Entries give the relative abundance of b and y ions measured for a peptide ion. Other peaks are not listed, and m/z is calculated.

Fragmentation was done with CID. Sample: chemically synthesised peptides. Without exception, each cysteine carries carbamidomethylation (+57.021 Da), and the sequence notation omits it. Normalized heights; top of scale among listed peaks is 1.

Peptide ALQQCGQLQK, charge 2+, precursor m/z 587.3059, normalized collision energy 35
185.128,0.07 b2+
275.171,0.15 y2+
313.187,0.17 b3+
367.187,0.01 y6++
388.255,0.28 y3+
441.246,0.14 b4+
495.245,1.00 y8++
516.314,0.10 y4+
551.787,0.08 y9++
573.336,0.44 y5+
601.276,0.12 b5+
658.298,0.05 b6+
733.366,0.50 y6+
786.356,0.24 b7+
861.425,0.70 y7+
899.440,0.23 b8+
989.483,0.16 y8+
1027.499,0.53 b9+

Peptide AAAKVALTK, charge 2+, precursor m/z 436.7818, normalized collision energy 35
143.081,0.12 b2+
147.113,0.12 y1+
214.119,0.07 b3+
248.160,0.19 y2+
313.205,0.28 b7++
330.226,0.07 y6++
342.214,0.07 b4+
361.245,1.00 y3+
363.729,0.05 b8++
365.745,0.91 y7++
401.263,0.47 y8++
432.282,0.09 y4+
441.282,0.05 b5+
512.319,0.09 b6+
531.350,0.70 y5+
625.403,0.47 b7+
659.445,0.28 y6+
726.451,0.19 b8+
730.482,0.33 y7+
801.519,0.02 y8+

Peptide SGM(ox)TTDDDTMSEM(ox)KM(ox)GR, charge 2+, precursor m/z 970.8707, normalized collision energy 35
654.306,0.60 y5+
724.245,0.40 b7+
870.381,0.60 y7+
927.355,0.20 y16++
940.320,1.00 b9+
1102.469,0.60 y9+
1217.496,0.80 y10+
1332.523,0.60 y11+
1434.471,0.20 b13+

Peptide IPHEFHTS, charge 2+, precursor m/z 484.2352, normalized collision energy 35
207.098,0.04 y2+
211.144,0.07 b2+
312.661,0.02 b5++
344.156,0.01 y3+
348.203,0.04 b3+
379.167,1.00 y6++
381.190,0.04 b6++
427.693,0.28 y7++
431.714,0.14 b7++
477.246,0.02 b4+
491.225,0.02 y4+
620.267,0.02 y5+
757.326,0.06 y6+
761.373,0.05 b6+
854.379,0.01 y7+

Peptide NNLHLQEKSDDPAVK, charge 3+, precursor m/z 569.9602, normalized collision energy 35
229.093,0.06 b2+
240.122,0.02 b4++
246.181,0.04 y2+
342.177,0.06 b3+
366.182,0.01 y7++
414.271,1.00 y4+
430.230,0.03 y8++
479.236,0.06 b4+
489.262,0.03 b8++
494.751,0.02 y9++
529.298,0.06 y5+
532.778,0.09 b9++
558.780,0.38 y10++
590.291,0.07 b10++
592.320,0.05 b5+
615.322,0.08 y11++
644.325,0.03 y6+
647.805,0.74 b11++
683.852,0.39 y12++
720.379,0.06 b6+
731.357,0.19 y7+
740.394,0.29 y13++
781.384,0.15 b14++
797.415,0.06 y14++
849.421,0.09 b7+
859.452,0.01 y8+
988.495,0.01 y9+

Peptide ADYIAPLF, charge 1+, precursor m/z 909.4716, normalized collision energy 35
279.170,0.02 y2+
350.135,0.12 b3+
376.223,1.00 y3+
447.260,0.26 y4+
463.219,0.06 b4+
534.256,0.81 b5+
560.344,0.11 y5+
631.309,0.13 b6+
723.408,0.01 y6+
744.393,0.97 b7+
838.435,0.02 y7+

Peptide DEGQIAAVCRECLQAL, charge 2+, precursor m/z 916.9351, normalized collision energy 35
331.198,0.02 y3+
430.157,0.04 b4+
444.282,0.02 y4+
525.247,0.04 y8++
543.241,0.07 b5+
574.781,0.02 y9++
604.312,0.04 y5+
614.278,0.23 b6+
615.283,0.06 b11++
645.818,0.01 y11++
685.315,0.07 b7+
695.298,0.05 b12++
702.360,0.03 y12++
733.355,0.03 y6+
751.840,0.07 b13++
766.390,0.11 y13++
784.384,0.14 b8+
794.900,0.12 y14++
815.869,0.53 b14++
851.388,1.00 b15++
859.422,0.16 y15++
889.456,0.11 y7+
944.414,0.02 b9+
1049.487,0.21 y8+
1100.515,0.05 b10+
1148.555,0.10 y9+
1219.592,0.13 y10+
1229.558,0.10 b11+
1290.629,0.12 y11+
1389.589,0.08 b12+
1403.713,0.04 y12+
1502.673,0.13 b13+

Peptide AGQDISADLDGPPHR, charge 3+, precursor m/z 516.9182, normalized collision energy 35
175.119,0.02 y1+
253.645,0.03 y4++
257.124,0.07 b3+
282.156,0.14 y5++
312.178,0.03 y2+
339.670,0.04 y6++
372.151,0.09 b4+
396.212,0.11 y7++
409.231,0.05 y3+
453.725,0.07 y8++
485.235,0.19 b5+
489.244,0.14 y9++
506.283,0.07 y4+
532.760,0.58 y10++
563.305,0.12 y5+
572.267,0.03 b6+
589.302,0.22 y11++
643.305,0.04 b7+
646.815,1.00 y12++
678.332,0.07 y6+
687.818,0.02 b14++
710.844,0.23 y13++
739.355,0.17 y14++
758.332,0.03 b8+
791.416,0.03 y7+
906.443,0.01 y8+
986.443,0.02 b10+

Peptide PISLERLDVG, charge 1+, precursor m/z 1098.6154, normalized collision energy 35
540.303,0.02 b5+
559.320,0.09 y5+
696.404,0.11 b6+
801.446,0.02 y7+
809.488,0.04 b7+
888.479,0.03 y8+
924.515,1.00 b8+
1001.563,0.01 y9+
1023.583,0.17 b9+

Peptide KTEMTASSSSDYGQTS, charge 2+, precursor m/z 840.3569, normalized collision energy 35
335.156,0.02 y3+
359.193,0.03 b3+
392.178,0.04 y4+
490.233,0.14 b4+
555.241,0.16 y5+
563.240,0.02 b11++
591.281,0.24 b5+
644.772,0.15 b12++
662.318,0.60 b6+
670.268,0.10 y6+
673.282,0.05 b13++
737.312,0.45 b14++
749.350,0.46 b7+
757.300,0.22 y7+
787.836,1.00 b15++
923.414,0.26 b9+
931.364,0.30 y9+
1010.446,0.21 b10+
1018.396,0.46 y10+
1089.433,0.22 y11+
1125.473,0.48 b11+
1190.481,0.17 y12+
1288.536,0.62 b12+
1321.521,0.07 y13+
1345.558,0.21 b13+
1450.564,0.02 y14+
1473.616,0.34 b14+
1551.612,0.01 y15+